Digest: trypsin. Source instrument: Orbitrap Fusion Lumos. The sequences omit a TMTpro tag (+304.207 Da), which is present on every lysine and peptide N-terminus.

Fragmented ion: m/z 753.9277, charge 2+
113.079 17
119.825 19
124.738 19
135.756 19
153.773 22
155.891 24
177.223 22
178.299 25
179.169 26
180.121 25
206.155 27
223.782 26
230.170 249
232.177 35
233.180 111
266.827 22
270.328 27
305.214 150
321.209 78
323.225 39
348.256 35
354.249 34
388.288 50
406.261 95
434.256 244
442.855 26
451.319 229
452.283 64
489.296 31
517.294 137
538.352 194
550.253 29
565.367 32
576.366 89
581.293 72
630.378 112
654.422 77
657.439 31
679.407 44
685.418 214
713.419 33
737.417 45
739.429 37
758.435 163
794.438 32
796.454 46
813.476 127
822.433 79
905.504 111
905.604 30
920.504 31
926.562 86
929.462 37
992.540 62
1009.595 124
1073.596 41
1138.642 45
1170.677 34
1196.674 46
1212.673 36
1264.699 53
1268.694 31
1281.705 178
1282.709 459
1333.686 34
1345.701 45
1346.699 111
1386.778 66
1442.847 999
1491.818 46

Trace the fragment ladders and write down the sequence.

The precursor, m/z 753.9277 with charge state 2+, has neutral mass 1505.841 Da.

y ladder, read from the C-terminal end, beginning with water plus a proton (19.018):
y1 451.319: +432.301 = K(+304.21)
y2 538.352: +87.033 = S
y3 685.418: +147.066 = F
y4 813.476: +128.058 = Q
y5 926.562: +113.086 = L/I
y6 1073.596: +147.034 = M(+15.99)
Going from the last y ion to the whole peptide (MH+): 433.25 = E with the terminal +304.21

Here is the b series, read from the N-terminus and starting from a proton (1.007):
b1 434.256: +433.249 = E with the terminal +304.21
b2 581.293: +147.037 = M(+15.99)
b4 822.433: +241.140 = a gap, perhaps L/I + Q
Gap between the last b ion and the whole peptide (MH+, less water): 666.40 = a gap, left open

Record: peptide EM(ox)IQFSK, matched; mass 1505.841 Da, calculated. Note that the steps do not separate L from I.

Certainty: confident, 99%
Fragment matches:
intact tag 305.214
a1 406.261
b1 434.256
y1 451.319
b2-CH4SO 517.294
y2 538.352
b2 581.293
b3-CH4SO 630.378
y3 685.418
b4-CH4SO 758.435
a4 794.438
y4-NH3 796.454
y4 813.476
b4 822.433
b5-CH4SO 905.504
y5 926.562
b6-CH4SO 992.540
y6-CH4SO 1009.595
y6 1073.596